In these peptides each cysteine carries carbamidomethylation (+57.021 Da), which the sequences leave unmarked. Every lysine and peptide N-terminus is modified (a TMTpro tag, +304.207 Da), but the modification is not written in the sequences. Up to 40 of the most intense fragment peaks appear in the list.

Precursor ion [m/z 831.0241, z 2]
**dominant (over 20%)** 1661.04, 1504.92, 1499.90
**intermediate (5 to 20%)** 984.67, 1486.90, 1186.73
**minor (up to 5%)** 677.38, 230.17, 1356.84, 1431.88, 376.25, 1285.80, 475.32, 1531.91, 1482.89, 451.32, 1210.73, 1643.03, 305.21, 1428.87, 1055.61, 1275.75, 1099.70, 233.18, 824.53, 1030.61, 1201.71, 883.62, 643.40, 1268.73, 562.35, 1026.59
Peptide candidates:
- AVSDTKK (highly likely)
Modified residues: only the fixed ones
Elemental formula: C55[13C]21H132N12[15N]6O21
Precursor error: -0.3 ppm
Explained intensity: 51%
Neutral mass: 1660.034 Da
Interpreted peaks:
1661.04	parent
984.67	y3
1186.73	y5
677.38	b4
376.25	b1
1285.80	y6
475.32	b2
451.32	y1
1210.73	b6
305.21	cleaved tag
1099.70	y4
883.62	y2
643.40	y6^2
562.35	b3

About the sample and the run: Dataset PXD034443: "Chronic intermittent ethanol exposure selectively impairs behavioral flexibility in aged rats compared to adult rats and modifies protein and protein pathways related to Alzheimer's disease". This sample is of Rattus norvegicus origin. Sample conditions: material: hippocampus; time: young adult (8 weeks old at start); tmt mix: ethanol gavage and water gavage rats; fraction: 10. The protease here was trypsin. What were the spectra measured on? Q Exactive HF.